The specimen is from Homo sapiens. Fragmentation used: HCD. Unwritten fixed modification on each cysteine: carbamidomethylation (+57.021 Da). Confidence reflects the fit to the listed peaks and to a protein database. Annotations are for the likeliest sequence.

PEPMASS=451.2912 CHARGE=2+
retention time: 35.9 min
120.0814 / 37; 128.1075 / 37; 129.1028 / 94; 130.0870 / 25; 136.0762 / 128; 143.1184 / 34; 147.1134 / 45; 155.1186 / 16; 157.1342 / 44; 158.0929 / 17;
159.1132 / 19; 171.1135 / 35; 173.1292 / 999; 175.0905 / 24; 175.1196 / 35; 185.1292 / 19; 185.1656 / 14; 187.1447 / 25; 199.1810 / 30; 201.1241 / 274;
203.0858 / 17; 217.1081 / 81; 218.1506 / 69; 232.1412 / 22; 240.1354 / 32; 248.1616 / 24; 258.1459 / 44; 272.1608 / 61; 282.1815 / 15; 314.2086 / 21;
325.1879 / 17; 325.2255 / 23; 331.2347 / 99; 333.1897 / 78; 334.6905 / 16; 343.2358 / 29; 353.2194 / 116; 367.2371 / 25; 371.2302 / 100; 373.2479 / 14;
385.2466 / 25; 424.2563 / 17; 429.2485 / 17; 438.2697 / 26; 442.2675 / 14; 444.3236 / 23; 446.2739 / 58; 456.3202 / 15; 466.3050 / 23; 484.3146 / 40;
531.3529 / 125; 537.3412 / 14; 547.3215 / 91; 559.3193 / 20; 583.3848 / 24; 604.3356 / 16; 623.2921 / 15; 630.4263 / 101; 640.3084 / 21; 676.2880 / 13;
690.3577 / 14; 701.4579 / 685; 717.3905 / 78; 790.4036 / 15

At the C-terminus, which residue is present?
Lysine, i.e. K.

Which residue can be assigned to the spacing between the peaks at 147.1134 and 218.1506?
Gap 71.0372: alanine (A), residue mass 71.0371.

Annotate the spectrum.
y1 +K 147.1134
y2 +A 218.1506
y3 +I 331.2347
y4 +I 444.3236
y5 +S 531.3529
y6 +V 630.4263
y7 +A 701.4579
b2 +TV 201.1241
b3 +A 272.1608
b4 +V 371.2302
y1-H2O 129.1028
y1-NH3 130.0870
y3-NH3 314.2086
b4-H2O 353.2194
a2 173.1292
a4 343.2358
VA-CO internal 143.1184
IA-CO internal 157.1342
VA internal 171.1135
IA internal 185.1292
AVS-H2O internal 240.1354
AVS internal 258.1459
SIIA internal 385.2466

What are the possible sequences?
- TVAVSIIAK (0.99)

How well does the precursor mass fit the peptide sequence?
The theoretical value, m/z 451.2895, yields a relative error of +3.8 ppm.